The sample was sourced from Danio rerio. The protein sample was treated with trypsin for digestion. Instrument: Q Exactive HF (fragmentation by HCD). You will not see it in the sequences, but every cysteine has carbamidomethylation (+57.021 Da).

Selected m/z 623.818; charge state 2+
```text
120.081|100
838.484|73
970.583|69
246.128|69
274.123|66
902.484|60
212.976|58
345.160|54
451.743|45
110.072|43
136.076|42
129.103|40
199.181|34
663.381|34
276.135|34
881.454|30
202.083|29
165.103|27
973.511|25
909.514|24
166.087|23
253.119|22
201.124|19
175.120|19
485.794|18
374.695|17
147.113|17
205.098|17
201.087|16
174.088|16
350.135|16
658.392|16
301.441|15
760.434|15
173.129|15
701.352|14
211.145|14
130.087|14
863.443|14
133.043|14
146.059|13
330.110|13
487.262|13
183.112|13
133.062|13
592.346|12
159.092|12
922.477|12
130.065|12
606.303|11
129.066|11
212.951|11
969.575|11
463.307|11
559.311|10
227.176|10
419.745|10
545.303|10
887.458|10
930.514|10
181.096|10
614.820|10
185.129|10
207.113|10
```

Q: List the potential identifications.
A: CLAPM(+15.99)LAEAVR
Conf.: 95%

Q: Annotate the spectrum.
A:
y1 175.120
y5 545.303
y6 658.392
y8 902.484
y8²⁺ 451.743
y9 973.511
y9²⁺ 487.262
b2 274.123
b3 345.160
y8-CH4SO 838.484
y8-CH4SO²⁺ 419.745
y9-CH4SO 909.514
a1 133.043
a2 246.128
p-H2O²⁺ 614.820